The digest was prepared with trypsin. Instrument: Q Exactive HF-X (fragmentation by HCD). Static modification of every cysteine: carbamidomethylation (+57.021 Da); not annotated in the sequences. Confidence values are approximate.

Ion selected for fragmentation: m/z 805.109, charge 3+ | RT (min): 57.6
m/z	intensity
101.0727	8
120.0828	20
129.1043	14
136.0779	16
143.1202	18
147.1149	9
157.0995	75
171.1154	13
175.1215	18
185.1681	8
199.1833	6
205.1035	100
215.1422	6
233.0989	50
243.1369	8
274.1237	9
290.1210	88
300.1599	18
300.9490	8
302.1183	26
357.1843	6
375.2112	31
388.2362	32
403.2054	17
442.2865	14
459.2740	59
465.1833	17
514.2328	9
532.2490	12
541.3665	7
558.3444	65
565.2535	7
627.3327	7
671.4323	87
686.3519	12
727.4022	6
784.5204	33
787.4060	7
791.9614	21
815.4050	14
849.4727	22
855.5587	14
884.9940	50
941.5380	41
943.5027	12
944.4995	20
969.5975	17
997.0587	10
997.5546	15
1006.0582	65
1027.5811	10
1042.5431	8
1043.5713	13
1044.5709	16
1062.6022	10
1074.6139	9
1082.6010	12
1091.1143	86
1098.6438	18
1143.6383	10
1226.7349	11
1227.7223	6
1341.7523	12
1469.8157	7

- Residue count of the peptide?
  It has 23 residues.

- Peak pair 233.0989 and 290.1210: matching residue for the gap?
  For a gap of 57.0221, the match is glycine (G), with residue mass 57.0215.

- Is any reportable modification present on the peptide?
  No, nothing to report.

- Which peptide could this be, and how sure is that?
  #1 TMGIELADLQDKENAILVAGGVR (high, 99%)

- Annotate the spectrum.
    101.0727 imm. Q
  129.1043 GV-CO internal
  143.1202 GI-CO internal
  157.0995 GV internal
  171.1154 GI internal
  175.1215 y1
  205.1035 a2
  215.1422 IE-CO internal
  233.0989 b2
  243.1369 IE internal
  290.1210 b3
  300.1599 GIE internal
  357.1843 DLQ internal
  375.2112 a4
  388.2362 y4
  403.2054 b4
  459.2740 y5
  532.2490 b5
  558.3444 y6
  671.4323 y7
  784.5204 y8
  791.9614 y15²⁺
  815.4050 b15²⁺
  849.4727 y16²⁺
  855.5587 y9
  884.9940 y17²⁺
  941.5380 y18²⁺
  969.5975 y10
  997.0587 y19-H2O²⁺
  997.5546 y19-NH3²⁺
  1006.0582 y19²⁺
  1062.6022 y20²⁺
  1082.6010 y21-NH3²⁺
  1091.1143 y21²⁺
  1098.6438 y11
  1226.7349 y12
  1469.8157 y14